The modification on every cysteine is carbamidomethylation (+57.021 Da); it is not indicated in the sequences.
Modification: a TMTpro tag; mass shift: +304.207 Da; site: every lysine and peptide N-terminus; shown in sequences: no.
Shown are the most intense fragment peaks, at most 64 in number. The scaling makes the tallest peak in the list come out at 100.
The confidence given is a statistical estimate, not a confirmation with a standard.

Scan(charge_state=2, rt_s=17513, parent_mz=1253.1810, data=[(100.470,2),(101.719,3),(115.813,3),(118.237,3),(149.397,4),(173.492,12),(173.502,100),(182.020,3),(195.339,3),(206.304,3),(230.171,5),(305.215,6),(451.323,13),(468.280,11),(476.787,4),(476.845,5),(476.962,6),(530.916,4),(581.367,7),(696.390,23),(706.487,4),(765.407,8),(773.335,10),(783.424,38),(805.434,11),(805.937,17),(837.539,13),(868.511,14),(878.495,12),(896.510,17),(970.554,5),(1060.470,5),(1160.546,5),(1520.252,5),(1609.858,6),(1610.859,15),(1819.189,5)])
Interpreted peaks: 305.22 (intact tag), 451.32 (y1), 468.28 (b1), 581.37 (b2), 696.39 (b3), 765.41 (b4-18), 783.42 (b4), 805.43 (y12^2), 805.94 (y12^2 M+1), 837.54 (y5), 868.51 (a5), 878.50 (b5-18), 896.51 (b5), 1609.86 (y12)
Peptide: YLDSIPPGQFMDSSLVK
Conf.: strong, 90%
Elemental formula: C102[13C]14H183N21[15N]4O33S
Precursor error: -0.3 ppm
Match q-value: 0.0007
From protein: Cyclin-dependent kinase 1 (Cdk1, P11440)
Location: 90-106

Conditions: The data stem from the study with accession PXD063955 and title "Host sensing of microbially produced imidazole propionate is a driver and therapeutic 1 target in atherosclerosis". The sample was prepared from Mus musculus. The digestion used trypsin. The instrument in this experiment was Orbitrap Fusion; ions were fragmented by HCD.